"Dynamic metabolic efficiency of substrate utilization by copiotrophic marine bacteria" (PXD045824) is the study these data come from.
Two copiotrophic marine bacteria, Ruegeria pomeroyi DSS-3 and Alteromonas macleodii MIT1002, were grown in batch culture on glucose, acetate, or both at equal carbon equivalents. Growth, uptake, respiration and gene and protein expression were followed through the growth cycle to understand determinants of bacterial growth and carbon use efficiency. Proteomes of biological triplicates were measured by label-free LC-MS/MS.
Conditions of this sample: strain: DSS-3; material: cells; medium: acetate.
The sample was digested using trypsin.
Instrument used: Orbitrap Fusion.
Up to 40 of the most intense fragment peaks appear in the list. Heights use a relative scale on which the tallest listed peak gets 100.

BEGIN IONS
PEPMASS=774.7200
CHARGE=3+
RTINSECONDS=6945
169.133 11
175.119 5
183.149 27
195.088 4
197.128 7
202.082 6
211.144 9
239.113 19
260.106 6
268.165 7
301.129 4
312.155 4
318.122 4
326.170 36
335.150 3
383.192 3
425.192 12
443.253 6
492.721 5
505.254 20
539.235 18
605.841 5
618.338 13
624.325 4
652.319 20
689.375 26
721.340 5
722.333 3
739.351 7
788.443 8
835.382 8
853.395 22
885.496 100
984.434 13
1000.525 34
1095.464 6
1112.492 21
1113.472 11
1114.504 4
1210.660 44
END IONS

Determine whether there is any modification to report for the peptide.
Yep: carbamidomethylation on C19.

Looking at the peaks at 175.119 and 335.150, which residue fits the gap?
The match is cysteine (C) with carbamidomethylation: gap 160.031, residue mass 160.031.

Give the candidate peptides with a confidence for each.
THWNISNMQPIDPVALGLC[+57.0215]R [99%]

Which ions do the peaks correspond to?
169.133 [int(PV-CO)], 175.119 [y1], 183.149 [int(PI-CO)], 197.128 [int(PV)], 202.082 [int(SN)], 211.144 [int(PI)], 239.113 [b2], 260.106 [int(MQ)], 268.165 [int(PVA)], 301.129 [int(WN)], 312.155 [int(DPV)], 318.122 [y2-NH3], 326.170 [int(PID)], 335.150 [y2], 383.192 [int(DPVA)], 425.192 [b3], 443.253 [y8++], 492.721 [b8++], 505.254 [y4], 539.235 [b4], 618.338 [y5], 624.325 [a5], 652.319 [b5], 689.375 [y6], 721.340 [b6-H2O], 739.351 [b6], 788.443 [y7], 835.382 [b7-H2O], 853.395 [b7], 885.496 [y8], 984.434 [b8], 1000.525 [y9], 1095.464 [b9-NH3], 1112.492 [b9], 1210.660 [y11]

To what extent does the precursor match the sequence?
Using the theoretical m/z of 774.7209, one obtains an error of -1.2 ppm.

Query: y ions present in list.
y1, y2, y4, y5, y6, y7, y8, y9 and y11.

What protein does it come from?
Cytoplasmic protein (SPO3566, Q5LMJ7, Ruegeria pomeroyi), residues 140 to 159.